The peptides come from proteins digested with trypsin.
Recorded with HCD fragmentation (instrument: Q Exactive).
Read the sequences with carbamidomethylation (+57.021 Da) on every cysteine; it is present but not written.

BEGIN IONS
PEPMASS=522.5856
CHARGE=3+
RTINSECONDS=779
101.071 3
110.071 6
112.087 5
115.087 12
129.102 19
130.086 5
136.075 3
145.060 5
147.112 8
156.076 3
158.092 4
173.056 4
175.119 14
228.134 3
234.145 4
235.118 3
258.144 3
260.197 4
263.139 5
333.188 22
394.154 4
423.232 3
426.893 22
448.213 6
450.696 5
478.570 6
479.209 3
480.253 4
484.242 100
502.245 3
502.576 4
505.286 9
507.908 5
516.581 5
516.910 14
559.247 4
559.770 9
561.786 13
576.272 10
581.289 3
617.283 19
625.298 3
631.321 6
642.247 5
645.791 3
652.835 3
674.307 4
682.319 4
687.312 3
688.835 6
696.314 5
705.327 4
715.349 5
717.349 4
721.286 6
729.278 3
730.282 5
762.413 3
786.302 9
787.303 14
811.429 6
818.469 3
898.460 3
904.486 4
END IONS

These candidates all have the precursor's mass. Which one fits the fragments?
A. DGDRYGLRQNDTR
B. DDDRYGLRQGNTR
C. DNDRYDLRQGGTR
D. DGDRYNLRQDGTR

D - DGDRYNLRQDGTR. The counts of b and y ions that match are 6 for A, 3 for B, 5 for C and 13 for D.

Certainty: 99%
Annotation: y12 3+ = 484.242; y3 = 333.188; y10 3+ = 426.893; b10 2+ = 617.283; y1 = 175.119; p-NH3 3+ = 516.910; y9 2+ = 561.786; y5 = 576.272; b9 2+ = 559.770; y10-NH3 2+ = 631.321; y4 = 448.213; b6 = 721.286; y11-NH3 2+ = 688.835; immonium R-NH3 = 112.087; a2 = 145.060; p-H2O 3+ = 516.581; y6-NH3 = 715.349; b12 2+ = 696.314; y8 2+ = 480.253; y1-NH3 = 158.092; y5-NH3 = 559.247; b2 = 173.056; y12-NH3 2+ = 717.349; b12-H2O 2+ = 687.312; b11 2+ = 645.791; immonium Q = 101.071; y7 2+ = 423.232; immonium Y = 136.075